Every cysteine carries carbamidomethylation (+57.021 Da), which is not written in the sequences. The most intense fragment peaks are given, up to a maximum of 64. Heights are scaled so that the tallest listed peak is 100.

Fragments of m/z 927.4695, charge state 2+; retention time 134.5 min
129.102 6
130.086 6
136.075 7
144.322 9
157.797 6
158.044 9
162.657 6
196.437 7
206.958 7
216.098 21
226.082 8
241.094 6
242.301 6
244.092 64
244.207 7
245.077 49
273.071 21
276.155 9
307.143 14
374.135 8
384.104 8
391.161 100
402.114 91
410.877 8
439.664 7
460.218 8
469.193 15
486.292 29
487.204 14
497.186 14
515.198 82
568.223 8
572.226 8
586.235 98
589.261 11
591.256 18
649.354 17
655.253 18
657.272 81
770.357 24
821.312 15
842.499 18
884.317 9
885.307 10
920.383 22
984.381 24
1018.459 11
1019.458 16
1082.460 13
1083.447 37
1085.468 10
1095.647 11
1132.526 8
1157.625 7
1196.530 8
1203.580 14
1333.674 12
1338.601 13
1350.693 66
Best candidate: NEFIPTNFEIYPLEK (confidence 0.90)
Modifications: none
Chemical formula: C88H128N18O26
Monoisotopic mass: 1852.9247 Da
Mass error: -0.1 ppm
Bonds covered: 6 of 14
Species: Sparus aurata
Order not fixed by the main ion series: N1-E2, P5-I10, P12-L13, E14-K15
Labelled peaks: 276.16: y2, 486.29: y4, 649.35: y5, 1350.69: y11, 244.09: b2, 391.16: b3, 129.10: y1-H2O, 130.09: y1-NH3, 1333.67: y11-NH3, 226.08: b2-H2O, 374.14: b3-NH3, 216.10: a2, 460.22: int PTNF, 589.26: int PTNFE, 136.08: Y immonium

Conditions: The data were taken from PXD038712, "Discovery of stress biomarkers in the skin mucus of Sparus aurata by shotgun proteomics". The analysed material came from Sparus aurata. Conditions of this sample: material: skin mucus; treatment: hypoxia. The enzyme used for digestion was trypsin. Recorded on Q Exactive.